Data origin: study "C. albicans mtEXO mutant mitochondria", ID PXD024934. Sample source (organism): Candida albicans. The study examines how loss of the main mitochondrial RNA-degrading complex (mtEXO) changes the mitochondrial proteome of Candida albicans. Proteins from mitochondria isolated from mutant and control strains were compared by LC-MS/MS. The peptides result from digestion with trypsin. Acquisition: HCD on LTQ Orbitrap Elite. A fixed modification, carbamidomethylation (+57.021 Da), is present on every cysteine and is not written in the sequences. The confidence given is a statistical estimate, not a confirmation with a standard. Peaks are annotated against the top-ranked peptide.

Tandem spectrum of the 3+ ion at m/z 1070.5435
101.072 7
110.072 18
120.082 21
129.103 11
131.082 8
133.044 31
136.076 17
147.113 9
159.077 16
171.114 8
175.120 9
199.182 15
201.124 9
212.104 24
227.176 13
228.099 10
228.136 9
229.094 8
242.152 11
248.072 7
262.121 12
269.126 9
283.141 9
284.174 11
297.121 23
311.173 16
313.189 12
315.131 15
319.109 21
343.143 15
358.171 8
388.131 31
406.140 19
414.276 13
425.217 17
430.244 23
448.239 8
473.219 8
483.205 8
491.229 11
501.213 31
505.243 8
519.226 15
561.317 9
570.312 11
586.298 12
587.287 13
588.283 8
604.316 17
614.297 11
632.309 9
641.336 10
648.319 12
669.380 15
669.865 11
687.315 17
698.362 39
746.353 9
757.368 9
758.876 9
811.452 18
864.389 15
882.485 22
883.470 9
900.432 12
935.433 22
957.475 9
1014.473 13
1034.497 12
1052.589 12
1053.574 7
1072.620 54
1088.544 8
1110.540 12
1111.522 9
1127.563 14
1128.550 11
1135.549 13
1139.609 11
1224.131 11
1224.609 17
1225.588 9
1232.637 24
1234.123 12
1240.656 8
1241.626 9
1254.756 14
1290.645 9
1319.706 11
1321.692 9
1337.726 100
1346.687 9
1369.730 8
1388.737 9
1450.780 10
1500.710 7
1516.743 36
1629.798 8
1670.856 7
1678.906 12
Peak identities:
- 110.07: imm(H)
- 120.08: imm(F)
- 129.10: y1-H2O
- 131.08: a2
- 133.04: imm(C(cam))
- 147.11: y1
- 159.08: b2
- 242.15: GLA internal
- 284.17: y2
- 311.17: PNV internal
- 313.19: AIGA internal
- 319.11: b3
- 358.17: ATNA internal
- 388.13: b4-H2O
- 406.14: b4
- 425.22: NPNV internal
- 491.23: a5
- 501.21: b5-H2O
- 519.23: b5
- 561.32: y12-H2O 2+
- 570.31: y12 2+
- 604.32: a6
- 614.30: b6-H2O
- 632.31: b6
- 641.34: y6
- 687.32: PNVNFD internal
- 698.36: y7
- 746.35: b7
- 811.45: y8
- 882.49: y9
- 1052.59: y11
- 1139.61: y12
- 1224.13: y24-NH3 2+
- 1232.64: y24 2+
- 1240.66: y13
- 1319.71: y14-H2O
- 1337.73: y14
- 1678.91: y17
Top candidate: SACSILNPNVNFDVNNLPTSGLAIGATNAHK [secure]
Mods: only the fixed ones | Elemental formula: C137H221N41O46S | Monoisotopic mass: 3208.5935 Da | Precursor error: +4.7 ppm | Intensity explained: 47% | Cleavages seen: 17 of 30 | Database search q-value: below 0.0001 | Source protein: Protein transport protein sec16 (CAALFM_C503140CA, A0A1D8PNM2) | Residues: 907-937 | Protein's organism: Candida albicans